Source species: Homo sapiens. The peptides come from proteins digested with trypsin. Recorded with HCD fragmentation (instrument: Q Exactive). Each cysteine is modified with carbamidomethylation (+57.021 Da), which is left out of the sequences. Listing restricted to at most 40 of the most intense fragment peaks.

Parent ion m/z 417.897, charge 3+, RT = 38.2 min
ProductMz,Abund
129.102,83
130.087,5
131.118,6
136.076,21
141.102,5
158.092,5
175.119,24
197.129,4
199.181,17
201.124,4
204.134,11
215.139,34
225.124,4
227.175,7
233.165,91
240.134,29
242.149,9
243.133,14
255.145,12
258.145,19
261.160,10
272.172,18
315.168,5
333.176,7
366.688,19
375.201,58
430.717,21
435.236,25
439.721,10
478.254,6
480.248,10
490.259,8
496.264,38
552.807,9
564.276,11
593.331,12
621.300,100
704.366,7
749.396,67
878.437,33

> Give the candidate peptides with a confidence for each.
* FILEKGEYPR | 99%

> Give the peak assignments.
Y immonium (136.076), y1-NH3 (158.092), y1 (175.119), int IL-CO (199.181), int LE-CO (215.139), int LE-H2O (225.124), int IL (227.175), a2 (233.165), int EK-H2O (240.134), int LE (243.133), y2-NH3 (255.145), int EK (258.145), b2 (261.160), y2 (272.172), int EKG (315.168), y6-NH3^2 (366.688), y6^2 (375.201), y7-H2O^2 (430.717), y3 (435.236), y7^2 (439.721), y8^2 (496.264), y9^2 (552.807), y4 (564.276), y5 (621.300), y6 (749.396), y7 (878.437)

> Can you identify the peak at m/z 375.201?
The ion at m/z 375.201 is y6^2, corresponding to the last 6 residues (KGEYPR), charge 2+.

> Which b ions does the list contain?
b2.

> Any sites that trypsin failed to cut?
The missed-cleavage count is 1, with no cut after K5.